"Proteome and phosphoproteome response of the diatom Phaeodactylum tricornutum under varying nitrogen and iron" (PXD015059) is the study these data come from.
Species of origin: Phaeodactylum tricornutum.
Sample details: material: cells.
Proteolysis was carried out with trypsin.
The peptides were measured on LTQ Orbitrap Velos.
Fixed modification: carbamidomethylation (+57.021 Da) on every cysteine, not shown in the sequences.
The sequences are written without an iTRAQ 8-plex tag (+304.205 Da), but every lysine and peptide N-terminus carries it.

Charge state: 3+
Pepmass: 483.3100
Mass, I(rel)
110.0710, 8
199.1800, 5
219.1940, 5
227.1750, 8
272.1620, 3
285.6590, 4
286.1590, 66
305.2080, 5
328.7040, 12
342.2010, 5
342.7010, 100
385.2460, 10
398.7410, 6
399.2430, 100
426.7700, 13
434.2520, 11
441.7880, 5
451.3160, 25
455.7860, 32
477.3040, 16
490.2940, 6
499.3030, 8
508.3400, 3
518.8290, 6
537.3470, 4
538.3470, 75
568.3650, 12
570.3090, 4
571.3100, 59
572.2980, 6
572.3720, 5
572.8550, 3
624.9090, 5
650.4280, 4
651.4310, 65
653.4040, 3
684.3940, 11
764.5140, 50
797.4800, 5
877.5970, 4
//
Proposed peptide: EHILLSK
Estimated confidence: very strong
Also possible: nothing close
Mods: only the fixed ones
Theoretical neutral mass: 1446.9020 Da
Mass error: +4.3 ppm
Intensity explained: 84%
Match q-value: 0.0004
Protein: Elongation factor Tu, chloroplastic (tufA, A0T0K6)
Location: 118-124
Neutral mass: 1446.908 Da
Peak assignments:
110.07 imm(H)
199.18 internal-IL-CO
227.18 internal-IL
286.16 b(2)^2+
342.70 b(3)^2+
399.24 b(4)^2+
434.25 b(1)
451.32 y(1)
455.79 b(5)^2+
477.30 precursor-H2O^3+
490.29 b(6)-H2O^2+
499.30 b(6)^2+
538.35 y(2)
571.31 b(2)
651.43 y(3)
684.39 b(3)
764.51 y(4)
797.48 b(4)
877.60 y(5)